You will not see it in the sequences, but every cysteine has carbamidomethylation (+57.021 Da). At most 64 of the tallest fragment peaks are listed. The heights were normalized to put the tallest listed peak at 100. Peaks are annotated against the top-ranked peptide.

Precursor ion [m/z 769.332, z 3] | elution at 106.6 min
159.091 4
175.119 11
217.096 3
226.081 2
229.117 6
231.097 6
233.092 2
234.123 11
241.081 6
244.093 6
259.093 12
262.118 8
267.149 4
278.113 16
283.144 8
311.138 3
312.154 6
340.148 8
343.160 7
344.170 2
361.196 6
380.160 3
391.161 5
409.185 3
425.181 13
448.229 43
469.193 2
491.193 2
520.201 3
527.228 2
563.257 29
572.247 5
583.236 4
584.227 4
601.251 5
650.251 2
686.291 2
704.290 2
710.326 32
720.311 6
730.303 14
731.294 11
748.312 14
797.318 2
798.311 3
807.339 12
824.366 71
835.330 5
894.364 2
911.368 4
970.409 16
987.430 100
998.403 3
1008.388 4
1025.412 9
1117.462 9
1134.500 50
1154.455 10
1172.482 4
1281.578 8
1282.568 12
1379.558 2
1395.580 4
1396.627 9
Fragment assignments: 175.119 -> y1 +R, 361.196 -> y2 +W, 448.229 -> y3 +S, 563.257 -> y4 +D, 710.326 -> y5 +F, 824.366 -> y6 +N, 987.430 -> y7 +Y, 1134.500 -> y8 +F, 1281.578 -> y9 +F, 259.093 -> b2 +EE, 601.251 -> b5 +VEN, 748.312 -> b6 +F, 911.368 -> b7 +Y, 1025.412 -> b8 +N, 1172.482 -> b9 +F, 344.170 -> y2-NH3, 807.339 -> y6-NH3, 970.409 -> y7-NH3, 1117.462 -> y8-NH3, 241.081 -> b2-H2O, 340.148 -> b3-H2O, 469.193 -> b4-H2O, 583.236 -> b5-H2O, 584.227 -> b5-NH3, 730.303 -> b6-H2O, 731.294 -> b6-NH3, 894.364 -> b7-NH3, 1008.388 -> b8-NH3, 231.097 -> a2, 226.081 -> int EN-H2O, 229.117 -> int EV, 234.123 -> int NF-CO, 244.093 -> int EN, 262.118 -> int NF, 278.113 -> int YN, 283.144 -> int FY-CO, 311.138 -> int FY, 343.160 -> int VEN, 391.161 -> int ENF, 409.185 -> int NFF, 425.181 -> int NFY, 572.247 -> int FYNF, 159.091 -> Imm-W
Suggested sequence: EEVENFYNFFYNFDSWR, very strong
Formula: C110H136N24O32; Calculated monoisotopic mass: 2304.9752 Da; Share of listed intensity explained: 87%; Bond coverage: 13 of 16; Taxon: Sordaria macrospora

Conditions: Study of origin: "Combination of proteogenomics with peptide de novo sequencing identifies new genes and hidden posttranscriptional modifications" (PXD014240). The sample material stems from Sordaria macrospora. Sample details: strain: R19027 (wild type); genotype: wild type; genome: PRJNA391581; material: mycelium; time: 7 days; medium: BMM liquid medium; method: trypsin digestion, pH 8. Proteins were cut into peptides with trypsin.